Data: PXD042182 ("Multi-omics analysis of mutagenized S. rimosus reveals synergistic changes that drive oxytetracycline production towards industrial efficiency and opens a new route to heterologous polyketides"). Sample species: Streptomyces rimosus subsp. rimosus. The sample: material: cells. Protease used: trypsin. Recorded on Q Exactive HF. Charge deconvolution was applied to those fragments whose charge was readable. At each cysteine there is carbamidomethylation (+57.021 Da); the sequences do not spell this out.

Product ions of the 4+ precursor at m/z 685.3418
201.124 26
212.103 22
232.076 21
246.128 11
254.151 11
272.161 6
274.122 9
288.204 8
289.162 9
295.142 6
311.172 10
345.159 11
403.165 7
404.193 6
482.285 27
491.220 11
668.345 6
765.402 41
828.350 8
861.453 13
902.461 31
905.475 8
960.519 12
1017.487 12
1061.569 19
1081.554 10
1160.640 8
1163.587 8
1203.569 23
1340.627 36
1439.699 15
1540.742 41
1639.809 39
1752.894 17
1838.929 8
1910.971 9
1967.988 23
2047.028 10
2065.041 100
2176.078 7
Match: TVACLEPGGTLVTVHWDHPADGHLR [secure, 99%]
Modifications: only the fixed ones
Chemical formula: C120H184N36O36S
Calculated mass: 2737.3395 Da
Mass error: -0.5 ppm
Share of listed intensity explained: 81%
Source protein: Trans-aconitate 2-methyltransferase (tam1, A0ABY3YT96)
Position in protein: 143-167
Protein's organism: Streptomyces rimosus
Precursor neutral mass: 2737.338 Da
Stretches of unproven order: T1-V2, C4-E6, G9-T10, A20-D21, G22-H23, L24-R25
Fragment ions:
ion	m/z
y19	2065.041
y7	765.402
y13	1540.742
y14	1639.809
y11	1340.627
y8	902.461
y4	482.285
b2	201.124
y10	1203.569
y18	1967.988
internal PGG	212.103
internal AC	232.076
y15	1752.894
y12	1439.699
y9	1017.487
b3-18	254.151
internal CL-28	246.128
internal ACL	345.159
y19-18	2047.028
y17	1910.971
internal CL	274.122
y2	288.204
y20-18	2176.078
internal CLE	403.165
b3	272.161
y6	668.345